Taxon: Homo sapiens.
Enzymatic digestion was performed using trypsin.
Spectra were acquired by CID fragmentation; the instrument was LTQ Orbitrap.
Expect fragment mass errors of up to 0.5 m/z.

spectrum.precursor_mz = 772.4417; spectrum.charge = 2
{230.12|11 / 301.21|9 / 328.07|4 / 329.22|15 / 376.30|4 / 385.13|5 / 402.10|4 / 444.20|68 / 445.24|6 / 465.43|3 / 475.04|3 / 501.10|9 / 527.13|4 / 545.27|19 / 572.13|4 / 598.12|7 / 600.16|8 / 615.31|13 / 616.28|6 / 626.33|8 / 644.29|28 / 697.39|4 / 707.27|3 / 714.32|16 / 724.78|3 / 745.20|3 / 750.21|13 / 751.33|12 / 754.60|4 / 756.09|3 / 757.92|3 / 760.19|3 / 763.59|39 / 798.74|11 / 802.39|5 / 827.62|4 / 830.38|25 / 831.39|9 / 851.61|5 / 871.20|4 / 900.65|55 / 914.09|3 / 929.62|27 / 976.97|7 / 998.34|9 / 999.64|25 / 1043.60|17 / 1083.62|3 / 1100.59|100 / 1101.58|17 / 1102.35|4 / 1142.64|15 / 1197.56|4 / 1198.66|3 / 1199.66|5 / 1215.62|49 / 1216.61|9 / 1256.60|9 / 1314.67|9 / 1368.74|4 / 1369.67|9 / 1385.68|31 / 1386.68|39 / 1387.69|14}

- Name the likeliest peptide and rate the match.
  * (+229.16)-VDTVWVNVGGLR: 99%

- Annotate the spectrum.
  a1+ 301.21
b1+ 329.22
y4-NH3+ 385.13
y4+ 402.10
b2+ 444.20
b2+ 13C 445.24
y5+ 501.10
b3-H2O+ 527.13
b3+ 545.27
y6+ 615.31
b4-H2O+ 626.33
b4+ 644.29
y7-NH3+ 697.39
y7+ 714.32
precursor-H2O++ 763.59
a5+ 802.39
b5+ 830.38
b5+ 13C 831.39
y8+ 900.65
b6+ 929.62
y9+ 999.64
b7+ 1043.60
y10-NH3+ 1083.62
y10+ 1100.59
y10+ 13C 1101.58
b8+ 1142.64
y11-H2O+ 1197.56
b9+ 1199.66
y11+ 1215.62
y11+ 13C 1216.61
b10+ 1256.60
b11+ 1369.67

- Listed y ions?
  y4, y5, y6, y7, y8, y9, y10 and y11.

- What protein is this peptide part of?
  tRNA (guanine(6)-N(2))-methyltransferase THUMP3 (THUMPD3, Q9BV44), residues 465 to 476.

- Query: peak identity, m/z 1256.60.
  Assignment for m/z 1256.60: b10+, i.e. the first 10 residues (VDTVWVNVGG), charge 1+.

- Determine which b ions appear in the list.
  b1, b2, b3, b4, b5, b6, b7, b8, b9, b10 and b11.